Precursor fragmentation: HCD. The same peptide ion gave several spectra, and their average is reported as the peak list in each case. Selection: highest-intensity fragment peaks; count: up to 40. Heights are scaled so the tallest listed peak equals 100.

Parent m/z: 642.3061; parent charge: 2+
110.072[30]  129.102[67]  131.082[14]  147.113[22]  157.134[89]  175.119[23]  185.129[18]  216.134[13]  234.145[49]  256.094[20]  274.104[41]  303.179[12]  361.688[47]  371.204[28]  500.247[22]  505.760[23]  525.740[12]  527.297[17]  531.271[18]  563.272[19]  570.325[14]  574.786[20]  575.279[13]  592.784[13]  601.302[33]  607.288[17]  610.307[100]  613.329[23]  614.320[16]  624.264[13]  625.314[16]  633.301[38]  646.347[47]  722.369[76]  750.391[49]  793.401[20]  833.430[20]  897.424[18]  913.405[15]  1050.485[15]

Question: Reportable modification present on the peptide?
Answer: Yes - oxidation on M5.

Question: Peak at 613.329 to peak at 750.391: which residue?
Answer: Difference 137.062, in line with histidine (H) (residue mass 137.059).

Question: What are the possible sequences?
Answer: ASDLM(+15.99)HLEHSK (confidence 0.99)

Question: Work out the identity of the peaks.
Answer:
  147.113 y1
  234.145 y2
  371.204 y3
  500.247 y4
  613.329 y5
  750.391 y6
  897.424 y7
  505.760 y8^2
  563.272 y9^2
  274.104 b3
  913.405 b8
  525.740 b9^2
  129.102 y1-18
  216.134 y2-18
  833.430 y7-64
  531.271 y9-64^2
  256.094 b3-18
  607.288 b6-64
  131.082 a2
  610.307 prec-64^2
  633.301 prec-18^2
  110.072 H immonium

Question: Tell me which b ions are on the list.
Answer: b3, b8 and b9.